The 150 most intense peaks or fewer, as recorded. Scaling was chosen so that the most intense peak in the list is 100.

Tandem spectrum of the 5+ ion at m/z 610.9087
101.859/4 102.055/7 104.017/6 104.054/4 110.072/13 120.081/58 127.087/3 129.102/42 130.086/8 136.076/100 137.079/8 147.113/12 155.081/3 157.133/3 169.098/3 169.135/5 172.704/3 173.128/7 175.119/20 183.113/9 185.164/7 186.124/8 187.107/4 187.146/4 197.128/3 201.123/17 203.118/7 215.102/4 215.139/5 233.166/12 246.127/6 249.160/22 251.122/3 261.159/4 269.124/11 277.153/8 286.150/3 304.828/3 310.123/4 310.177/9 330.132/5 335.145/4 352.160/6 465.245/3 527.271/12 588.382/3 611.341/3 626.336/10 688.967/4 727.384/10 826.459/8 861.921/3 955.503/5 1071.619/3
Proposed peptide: YKPGNTLYLFMDGRNEPVEVTVNTHR
Estimated confidence: 0.90
Formula: C135H208N38O41S
Error: -0.3 ppm
Matched intensity: 68%
Bonds covered: 7 of 25
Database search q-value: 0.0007
Protein match: Ribosome maturation factor RimM (rimM, O31740)
Organism: Bacillus subtilis
Measured neutral mass: 3049.507 Da
Order not shown by the fragments: Y1-M11, D12-V18, N23-H25
Ions assigned:
Imm-E	102.055
Imm-M	104.054
Imm-H	110.072
Imm-F	120.081
PG-CO internal	127.087
Imm-Y	136.076
Imm-Y isotope	137.079
PG internal	155.081
PV-CO internal	169.135
VT-CO internal	173.128
y1	175.119
VT-H2O internal	183.113
TL-CO internal	187.146
PV internal	197.128
VT internal	201.123
TL internal	215.139
LF-CO internal	233.166
LY-CO internal	249.160
LF internal	261.159
PGN internal	269.124
LY internal	277.153
y4	527.271
y5	626.336
y6	727.384
y7	826.459
y15++	861.921
y8	955.503

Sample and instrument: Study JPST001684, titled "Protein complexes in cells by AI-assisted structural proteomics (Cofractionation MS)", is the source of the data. The biological source of the sample is Bacillus subtilis subsp. subtilis str. 168. Conditions of this sample: strain: 168. The protein sample was treated with trypsin for digestion. Measurements were performed with Q Exactive as the instrument.